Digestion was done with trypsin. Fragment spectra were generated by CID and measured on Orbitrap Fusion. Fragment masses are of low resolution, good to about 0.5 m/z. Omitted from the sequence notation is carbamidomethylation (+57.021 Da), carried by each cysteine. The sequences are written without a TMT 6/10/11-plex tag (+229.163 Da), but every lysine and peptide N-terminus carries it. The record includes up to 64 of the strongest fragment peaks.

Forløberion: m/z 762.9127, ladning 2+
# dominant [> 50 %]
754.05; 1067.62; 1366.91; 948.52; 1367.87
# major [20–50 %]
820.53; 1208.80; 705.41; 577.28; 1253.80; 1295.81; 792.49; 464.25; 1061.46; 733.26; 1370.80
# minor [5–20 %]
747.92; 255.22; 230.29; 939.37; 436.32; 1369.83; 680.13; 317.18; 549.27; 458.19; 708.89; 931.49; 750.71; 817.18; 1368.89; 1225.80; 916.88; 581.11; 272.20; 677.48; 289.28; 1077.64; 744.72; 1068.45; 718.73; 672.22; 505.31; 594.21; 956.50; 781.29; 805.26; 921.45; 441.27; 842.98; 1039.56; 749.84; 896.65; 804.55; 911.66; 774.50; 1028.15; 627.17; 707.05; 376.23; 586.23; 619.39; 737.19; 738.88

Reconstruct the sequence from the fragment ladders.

At charge 2+, a precursor m/z of 762.9127 gives a neutral mass of 1523.811 Da.

Starting from water plus a proton (19.018), the y series reads from the C-terminus:
y2 272.20: +253.18 = a mass that would fit P + R
y3 458.19: +185.99 = W
y4 586.23: +128.04 = Q
y5 733.26: +147.03 = F
y6 820.53: +87.27 = S
y7 948.52: +127.99 = Q
y8 1061.46: +112.94 = L/I
y9 1208.80: +147.34 = F
Remaining mass between the last y ion and MH+: 316.02 = S with the terminal +229.16

The b-ion series, read from the N-terminus, with a start of 1.007 (one proton):
b1 317.18: +316.17 = S with the terminal +229.16
b2 464.25: +147.07 = F
b3 577.28: +113.03 = L/I
b4 705.41: +128.13 = Q
b5 792.49: +87.08 = S
b6 939.37: +146.88 = F
b7 1067.62: +128.25 = Q
b8 1253.80: +186.18 = W
Taking water and the last b ion from MH+ leaves 253.01 = a mass that would fit P + R

These singly charged ions give only part of the sequence: SFLQSFQW[253.18 Da]. L = Leu or Ile.

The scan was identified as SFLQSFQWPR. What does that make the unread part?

253.18: PR, 253.154 by calculation
Whole peptide: calculated 1523.809 Da, measured 1523.811.

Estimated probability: 0.99
Ion assignments: p-H2O++ = 754.05, b(7) = 1067.62, y(7) = 948.52, y(6) = 820.53, y(9) = 1208.80, b(4) = 705.41, b(3) = 577.28, b(8) = 1253.80, b(5) = 792.49, b(2) = 464.25, y(8) = 1061.46, y(5) = 733.26, y(2)-NH3 = 255.22, b(6) = 939.37, a(2) = 436.32, b(1) = 317.18, a(3) = 549.27, y(3) = 458.19, y(7)-NH3 = 931.49, y(2) = 272.20, a(4) = 677.48, a(1) = 289.28, b(7) iso1 = 1068.45, b(6)-H2O = 921.45, y(3)-NH3 = 441.27, a(7) = 1039.56, a(6) = 911.66, b(5)-H2O = 774.50, y(4) = 586.23